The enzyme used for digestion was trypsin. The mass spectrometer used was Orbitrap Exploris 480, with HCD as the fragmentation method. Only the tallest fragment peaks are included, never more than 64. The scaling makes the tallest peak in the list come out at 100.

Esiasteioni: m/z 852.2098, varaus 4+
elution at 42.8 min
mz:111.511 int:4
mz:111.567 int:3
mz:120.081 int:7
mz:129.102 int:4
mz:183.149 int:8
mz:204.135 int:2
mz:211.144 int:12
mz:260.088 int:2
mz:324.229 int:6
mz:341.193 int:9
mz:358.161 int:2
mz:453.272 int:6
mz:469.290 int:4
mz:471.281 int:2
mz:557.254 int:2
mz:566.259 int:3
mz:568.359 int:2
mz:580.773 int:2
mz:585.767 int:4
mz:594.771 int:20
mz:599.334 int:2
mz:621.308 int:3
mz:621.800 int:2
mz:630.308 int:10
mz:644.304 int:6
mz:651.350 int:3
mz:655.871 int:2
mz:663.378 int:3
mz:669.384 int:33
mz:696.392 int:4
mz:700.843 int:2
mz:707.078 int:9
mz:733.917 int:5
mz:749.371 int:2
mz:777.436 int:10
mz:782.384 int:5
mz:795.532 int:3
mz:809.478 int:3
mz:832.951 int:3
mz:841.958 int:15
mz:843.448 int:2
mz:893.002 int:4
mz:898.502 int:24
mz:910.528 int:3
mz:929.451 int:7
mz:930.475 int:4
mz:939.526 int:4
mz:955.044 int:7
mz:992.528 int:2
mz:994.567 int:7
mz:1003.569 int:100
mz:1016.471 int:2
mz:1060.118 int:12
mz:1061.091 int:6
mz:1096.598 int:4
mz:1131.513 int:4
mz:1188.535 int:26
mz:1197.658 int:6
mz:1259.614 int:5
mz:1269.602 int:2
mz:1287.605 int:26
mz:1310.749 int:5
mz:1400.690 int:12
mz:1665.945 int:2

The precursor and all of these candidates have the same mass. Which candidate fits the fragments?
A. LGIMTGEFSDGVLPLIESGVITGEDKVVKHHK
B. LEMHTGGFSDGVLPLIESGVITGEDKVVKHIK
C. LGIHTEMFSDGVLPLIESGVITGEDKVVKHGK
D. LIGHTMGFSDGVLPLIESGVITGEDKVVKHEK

It's C: LGIHTEMFSDGVLPLIESGVITGEDKVVKHGK.

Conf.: 99%
Labelled peaks:
120.081,imm. F
129.102,y1-H2O
183.149,internal LP-CO
204.135,y2
211.144,internal LP
260.088,internal SDG
324.229,internal LPL
341.193,y3
453.272,internal PLIE
469.290,y4
557.254,b10-H2O^2
566.259,b10^2
568.359,y5
585.767,b11-H2O^2
594.771,b11^2
599.334,y11^2
644.304,b12^2
651.350,b6
655.871,y12^2
669.384,y19^3
696.392,y13-H2O^2
700.843,b13^2
707.078,y20^3
733.917,y14^2
749.371,b14^2
777.436,y15^2
782.384,b7
795.532,y7
832.951,y16-H2O^2
841.958,y16^2
898.502,y17^2
929.451,b8
955.044,y18^2
994.567,y19-H2O^2
1003.569,y19^2
1016.471,b9
1060.118,y20^2
1096.598,y10
1131.513,b10
1188.535,b11
1197.658,y11
1259.614,a12
1269.602,b12-H2O
1287.605,b12
1310.749,y12
1400.690,b13